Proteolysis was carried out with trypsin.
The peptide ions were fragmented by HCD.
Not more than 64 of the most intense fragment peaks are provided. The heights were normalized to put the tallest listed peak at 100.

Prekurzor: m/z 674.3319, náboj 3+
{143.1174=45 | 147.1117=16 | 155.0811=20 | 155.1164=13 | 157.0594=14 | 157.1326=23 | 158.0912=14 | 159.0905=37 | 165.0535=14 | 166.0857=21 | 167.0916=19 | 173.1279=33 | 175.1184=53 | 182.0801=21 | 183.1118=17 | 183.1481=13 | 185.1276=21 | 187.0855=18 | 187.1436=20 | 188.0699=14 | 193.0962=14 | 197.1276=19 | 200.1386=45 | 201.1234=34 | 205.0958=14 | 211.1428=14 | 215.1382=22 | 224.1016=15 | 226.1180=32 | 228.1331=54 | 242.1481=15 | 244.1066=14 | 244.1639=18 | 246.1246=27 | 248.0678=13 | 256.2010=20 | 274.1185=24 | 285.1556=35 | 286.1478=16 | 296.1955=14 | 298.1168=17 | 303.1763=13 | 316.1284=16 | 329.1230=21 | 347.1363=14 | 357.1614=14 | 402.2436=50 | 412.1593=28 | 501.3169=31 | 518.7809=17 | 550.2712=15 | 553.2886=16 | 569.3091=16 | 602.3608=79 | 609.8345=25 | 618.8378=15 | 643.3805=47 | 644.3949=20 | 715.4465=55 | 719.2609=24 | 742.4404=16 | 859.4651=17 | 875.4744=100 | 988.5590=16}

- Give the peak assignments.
  175.1184: y1+ +R, 303.1763: y2+ +Q, 402.2436: y3+ +V, 501.3169: y4+ +V, 602.3608: y5+ +T, 715.4465: y6+ +L, 875.4744: y7+ +C[Carbamidomethyl], 988.5590: y8+ +L, 248.0678: b2+ +C[Carbamidomethyl]S, 347.1363: b3+ +V, 719.2609: b6+ +QED, 158.0912: y1-NH3+, 286.1478: y2-NH3+, 329.1230: b3-H2O+

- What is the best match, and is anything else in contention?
  C[Carbamidomethyl]SVQEDINSLC[Carbamidomethyl]LTVVQR [confident]

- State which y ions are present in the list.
  y1, y2, y3, y4, y5, y6, y7 and y8.

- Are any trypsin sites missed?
  The peptide contains none.

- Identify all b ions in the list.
  b2, b3 and b6.

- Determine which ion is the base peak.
  The ion observed at m/z 875.4744 is y7+. It represents the last 7 residues (CLTVVQR), charge 1+.